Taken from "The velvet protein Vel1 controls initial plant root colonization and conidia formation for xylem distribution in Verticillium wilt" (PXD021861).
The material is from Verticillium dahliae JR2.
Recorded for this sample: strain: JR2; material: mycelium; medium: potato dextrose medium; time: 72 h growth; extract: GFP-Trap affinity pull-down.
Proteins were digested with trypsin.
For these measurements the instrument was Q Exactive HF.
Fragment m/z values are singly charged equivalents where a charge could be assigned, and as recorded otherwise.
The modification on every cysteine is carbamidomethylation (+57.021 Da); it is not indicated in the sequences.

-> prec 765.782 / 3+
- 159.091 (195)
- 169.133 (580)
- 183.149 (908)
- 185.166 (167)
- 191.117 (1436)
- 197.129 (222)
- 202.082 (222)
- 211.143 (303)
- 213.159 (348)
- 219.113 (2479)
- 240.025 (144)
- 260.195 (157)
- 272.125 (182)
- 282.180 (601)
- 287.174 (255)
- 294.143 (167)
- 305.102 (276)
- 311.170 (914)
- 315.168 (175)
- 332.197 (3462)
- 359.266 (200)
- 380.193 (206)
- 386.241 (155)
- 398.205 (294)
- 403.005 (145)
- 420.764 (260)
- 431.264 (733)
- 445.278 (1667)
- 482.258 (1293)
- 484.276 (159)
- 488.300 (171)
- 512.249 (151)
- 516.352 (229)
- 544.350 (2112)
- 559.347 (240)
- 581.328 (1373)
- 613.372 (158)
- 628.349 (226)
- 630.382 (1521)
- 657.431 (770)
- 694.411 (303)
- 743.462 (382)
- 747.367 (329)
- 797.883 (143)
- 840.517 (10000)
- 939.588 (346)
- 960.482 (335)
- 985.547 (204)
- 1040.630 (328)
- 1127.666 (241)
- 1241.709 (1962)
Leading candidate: AFILVISNPVNSTVPIAAEVLK (secure, 99%)
Mods: none | Elemental formula: C107H179N25O30 | Theoretical neutral mass: 2294.3250 Da | Share of listed intensity explained: 89% | Backbone bonds with an ion: 16 of 21 | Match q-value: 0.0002
Fragment ions:
- 260.195: y(2)
- 359.266: y(3)
- 488.300: y(4)
- 559.347: y(5)
- 630.382: y(6)
- 743.462: y(7)
- 840.517: y(8)
- 420.764: y(8)^2
- 939.588: y(9)
- 1040.630: y(10)
- 1127.666: y(11)
- 1241.709: y(12)
- 219.113: b(2)
- 332.197: b(3)
- 445.278: b(4)
- 544.350: b(5)
- 657.431: b(6)
- 191.117: a(2)
- 516.352: a(5)
- 169.133: internal-PV-28
- 183.149: internal-PI-28
- 185.166: internal-LV-28
- 197.129: internal-PV
- 202.082: internal-SN
- 211.143: internal-PI
- 213.159: internal-LV
- 272.125: internal-AAE
- 282.180: internal-PIA
- 311.170: internal-NPV
- 315.168: internal-ISN
- 398.205: internal-SNPV
- 482.258: internal-PIAAE
- 581.328: internal-PIAAEV